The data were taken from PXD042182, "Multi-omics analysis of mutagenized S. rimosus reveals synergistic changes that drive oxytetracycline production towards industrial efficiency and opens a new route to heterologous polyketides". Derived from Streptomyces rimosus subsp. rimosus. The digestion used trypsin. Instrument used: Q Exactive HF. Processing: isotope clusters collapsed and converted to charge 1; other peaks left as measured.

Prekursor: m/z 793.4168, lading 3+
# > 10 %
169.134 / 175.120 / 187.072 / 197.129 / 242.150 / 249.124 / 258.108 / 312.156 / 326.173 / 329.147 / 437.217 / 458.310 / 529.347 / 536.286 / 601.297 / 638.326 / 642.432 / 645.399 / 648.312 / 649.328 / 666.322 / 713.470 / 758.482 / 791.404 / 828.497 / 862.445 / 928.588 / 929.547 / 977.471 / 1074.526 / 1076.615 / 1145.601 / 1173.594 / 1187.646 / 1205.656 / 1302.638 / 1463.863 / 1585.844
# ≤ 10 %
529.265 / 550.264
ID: ADAAVTHPVDPVEFTDALAGLLR (99%)
Mods: none; Calculated monoisotopic mass: 2377.2278 Da; Intensity explained: 83%; Cleavages seen: 17 of 22; Source protein: Response regulatory protein (SRIMR7_30270, A0ABY3Z808); Location: 104-126; Neutral mass: 2377.229 Da; Order not fixed by the main ion series: A1-D2, V5-T6, P8-V9, G20-L22
Explained peaks:
b10: 977.471
y8: 828.497
b13: 1302.638
y5: 529.347
y9: 929.547
y7: 713.470
y4: 458.310
y11: 1205.656
y10: 1076.615
y6: 642.432
b12: 1173.594
b11: 1074.526
b7: 666.322
b3: 258.108
y1: 175.120
y11-H2O: 1187.646
b9: 862.445
y22-NH3++: 1145.601
internal PVE: 326.173
internal PV-CO: 169.134
internal PV: 197.129
b4: 329.147
a7: 638.326
b2: 187.072
internal FT: 249.124
internal AAV: 242.150
internal PVD: 312.156
b7-H2O: 648.312
b6: 529.265